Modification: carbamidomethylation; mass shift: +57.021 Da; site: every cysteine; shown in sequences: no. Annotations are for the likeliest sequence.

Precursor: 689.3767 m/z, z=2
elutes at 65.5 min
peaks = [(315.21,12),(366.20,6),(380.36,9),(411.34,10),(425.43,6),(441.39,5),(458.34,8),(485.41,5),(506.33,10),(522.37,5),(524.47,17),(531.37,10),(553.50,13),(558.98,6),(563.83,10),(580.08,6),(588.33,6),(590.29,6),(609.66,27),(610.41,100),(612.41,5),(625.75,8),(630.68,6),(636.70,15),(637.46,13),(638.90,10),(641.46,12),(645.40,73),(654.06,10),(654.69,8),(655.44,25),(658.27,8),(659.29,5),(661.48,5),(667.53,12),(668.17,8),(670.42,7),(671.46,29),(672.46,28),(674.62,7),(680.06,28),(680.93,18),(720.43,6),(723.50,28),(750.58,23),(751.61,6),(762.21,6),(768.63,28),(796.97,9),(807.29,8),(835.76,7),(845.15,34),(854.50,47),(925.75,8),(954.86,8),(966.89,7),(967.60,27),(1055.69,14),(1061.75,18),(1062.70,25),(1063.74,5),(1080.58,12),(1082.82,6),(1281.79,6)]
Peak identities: 610.41 y5, 854.50 y7, 768.63 b7, 723.50 y6, 967.60 y8, 1062.70 y9-H2O, 655.44 b6, 750.58 b7-H2O, 524.47 b5, 553.50 y4, 1080.58 y9, 638.90 y11²⁺, 411.34 b4, 925.75 a9, 751.61 b7-H2O M+1, 425.43 y3, 1082.82 b10
Proposed sequence: TPVLLMLGQEDR(+6)
Probability correct: 99%
Modifications: a heavy SILAC label on R12
Monoisotopic mass: 1376.7429 Da
Matched intensity: 41%
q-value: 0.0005

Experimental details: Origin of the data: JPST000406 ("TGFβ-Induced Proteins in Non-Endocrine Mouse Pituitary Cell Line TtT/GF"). The sample comes from Mus musculus. Enzyme used for proteolysis: trypsin. Instrument: LTQ Orbitrap. Fragment m/z values are accurate only to about 0.5.